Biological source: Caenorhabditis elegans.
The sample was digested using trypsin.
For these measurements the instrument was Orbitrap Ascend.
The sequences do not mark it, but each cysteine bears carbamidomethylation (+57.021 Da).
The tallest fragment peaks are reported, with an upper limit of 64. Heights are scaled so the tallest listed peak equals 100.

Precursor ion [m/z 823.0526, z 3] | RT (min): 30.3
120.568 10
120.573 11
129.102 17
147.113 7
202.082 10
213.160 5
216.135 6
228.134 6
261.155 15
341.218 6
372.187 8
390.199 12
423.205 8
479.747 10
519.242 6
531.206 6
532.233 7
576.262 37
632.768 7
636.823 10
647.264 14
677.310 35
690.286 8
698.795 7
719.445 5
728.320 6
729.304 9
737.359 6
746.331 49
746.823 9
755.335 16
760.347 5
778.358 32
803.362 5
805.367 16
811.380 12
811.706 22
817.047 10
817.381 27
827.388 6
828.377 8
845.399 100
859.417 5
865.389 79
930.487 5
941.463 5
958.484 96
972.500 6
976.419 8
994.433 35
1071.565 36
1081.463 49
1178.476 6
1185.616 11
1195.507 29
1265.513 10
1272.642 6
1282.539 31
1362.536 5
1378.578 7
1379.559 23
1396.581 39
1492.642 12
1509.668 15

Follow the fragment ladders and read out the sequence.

Precursor neutral mass is 2466.136 Da (m/z 823.0526, charge state 3+).

y series, C-terminal residue first, counted from water plus a proton (19.018):
y1 147.113: +128.095 = K
y2 261.155: +114.042 = N
y3 390.199: +129.044 = E
y4 519.242: +129.043 = E
y5 576.262: +57.020 = G
y6 677.310: +101.048 = T
y7 778.358: +101.048 = T
y8 865.389: +87.031 = S
y9 994.433: +129.044 = E
y10 1081.463: +87.030 = S
y11 1195.507: +114.044 = N
y12 1282.539: +87.032 = S
y13 1396.581: +114.042 = N
y14 1509.668: +113.087 = L/I
Taking the last y ion from MH+ leaves 957.48 = a gap of unknown composition

Beginning at a proton (1.007), read the b ions from the N-terminus:
b2 216.135: +215.128 = a gap, perhaps K + S
b(n) 532.233: +316.098 = a gap of unknown composition
b(n) 647.264: +115.031 = D
b(n) 746.331: +99.067 = V
b(n) 845.399: +99.068 = V
b(n) 958.484: +113.085 = L/I
b(n) 1071.565: +113.081 = L/I
b(n) 1185.616: +114.051 = N
b(n) 1272.642: +87.026 = S

The steps fix [215.128 Da][316.098 Da]DVVLLNSNSESTTGEENK, where a mass stands for residues that they leave open. Each L may be isoleucine.

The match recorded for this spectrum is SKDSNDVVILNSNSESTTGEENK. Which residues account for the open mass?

SK accounts for the 215.128 gap (calc. 215.127).
DSN accounts for the 316.098 gap (calc. 316.102).
Peptide mass: 2466.136 Da (calculated).

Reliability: very high, 99%
Peak annotations: y1 = 147.11, y2 = 261.16, y3 = 390.20, y4 = 519.24, y5 = 576.26, y6 = 677.31, y7 = 778.36, y8 = 865.39, y9 = 994.43, y10 = 1081.46, y11 = 1195.51, y12 = 1282.54, y13 = 1396.58, y13²⁺ = 698.80, y14 = 1509.67, y14²⁺ = 755.34, b2 = 216.14, b5 = 532.23, b6 = 647.26, b7 = 746.33, b8 = 845.40, b8²⁺ = 423.21, b9 = 958.48, b9²⁺ = 479.75, b10 = 1071.57, b11 = 1185.62, b12 = 1272.64, b12²⁺ = 636.82, b14²⁺ = 737.36, y1-H2O = 129.10, y3-H2O = 372.19, y7-H2O = 760.35, y9-H2O = 976.42, y11-NH3 = 1178.48, y12-NH3 = 1265.51, y12-H2O²⁺ = 632.77, y13-H2O = 1378.58, y13-NH3 = 1379.56, y13-NH3²⁺ = 690.29, y14-NH3 = 1492.64, y14-NH3²⁺ = 746.82, y15-NH3²⁺ = 803.36, b7-H2O = 728.32, b7-NH3 = 729.30, b8-H2O = 827.39, b8-NH3 = 828.38, b9-NH3 = 941.46, a9 = 930.49, precursor-H2O³⁺ = 817.05, precursor-NH3³⁺ = 817.38, internal SN = 202.08, internal VI = 213.16, internal LN = 228.13, internal ILN = 341.22